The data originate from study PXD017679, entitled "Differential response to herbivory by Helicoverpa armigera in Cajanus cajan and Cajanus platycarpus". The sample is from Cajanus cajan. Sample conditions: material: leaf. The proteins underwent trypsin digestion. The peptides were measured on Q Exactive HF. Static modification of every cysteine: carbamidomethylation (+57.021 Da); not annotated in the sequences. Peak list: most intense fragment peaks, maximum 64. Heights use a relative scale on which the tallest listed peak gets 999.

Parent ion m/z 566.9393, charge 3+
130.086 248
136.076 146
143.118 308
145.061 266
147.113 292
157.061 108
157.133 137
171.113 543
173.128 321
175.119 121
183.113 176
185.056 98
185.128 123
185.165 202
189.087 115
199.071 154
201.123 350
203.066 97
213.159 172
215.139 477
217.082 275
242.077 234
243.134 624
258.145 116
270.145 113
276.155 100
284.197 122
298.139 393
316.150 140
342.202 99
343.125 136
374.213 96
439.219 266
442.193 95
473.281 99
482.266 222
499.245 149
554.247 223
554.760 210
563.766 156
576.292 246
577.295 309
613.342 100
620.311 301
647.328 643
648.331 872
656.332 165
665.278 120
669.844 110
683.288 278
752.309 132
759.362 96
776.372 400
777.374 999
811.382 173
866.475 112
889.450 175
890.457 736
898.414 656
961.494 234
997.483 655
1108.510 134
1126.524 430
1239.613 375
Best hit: GSDTVLEVSKEDYEK
Posterior probability: 0.99
Modifications: none | Error: -2.1 ppm | Explained intensity: 39% | Cleavages seen: 12 of 14 | Protein: Early nodulin-like protein 2 (KK1_014273, A0A151SVM2) | Position in protein: 68-82 | Taxon: Cajanus cajan | Neutral mass: 1697.796 Da | Order not fixed by the main ion series: G1-S2, D3-T4
Annotation:
130.086 248 y1-NH3
136.076 146 imm(Y)
143.118 308 ?
145.061 266 b2
147.113 292 y1
157.061 108 ?
157.133 137 ?
171.113 543 ?
173.128 321 ?
175.119 121 ?
183.113 176 ?
185.056 98 ?
185.128 123 ?
185.165 202 ?
189.087 115 ?
199.071 154 ?
201.123 350 ?
203.066 97 ?
213.159 172 ?
215.139 477 ?
217.082 275 ?
242.077 234 b3-H2O
243.134 624 ?
258.145 116 y2-H2O
270.145 113 ?
276.155 100 y2
284.197 122 ?
298.139 393 internal DTV-H2O
316.150 140 internal DTV
342.202 99 internal VLE
343.125 136 b4-H2O
374.213 96 ?
439.219 266 y3
442.193 95 b5-H2O
473.281 99 ?
482.266 222 ?
499.245 149 y8 2+
554.247 223 y4
554.760 210 y9-H2O 2+
563.766 156 y9 2+
576.292 246 ?
577.295 309 ?
613.342 100 ?
620.311 301 y10 2+
647.328 643 ?
648.331 872 ?
656.332 165 ?
665.278 120 y5-H2O
669.844 110 y11 2+
683.288 278 y5
752.309 132 ?
759.362 96 ?
776.372 400 ?
777.374 999 ?
811.382 173 y6
866.475 112 ?
889.450 175 ?
890.457 736 ?
898.414 656 y7
961.494 234 ?
997.483 655 y8
1108.510 134 y9-H2O
1126.524 430 y9
1239.613 375 y10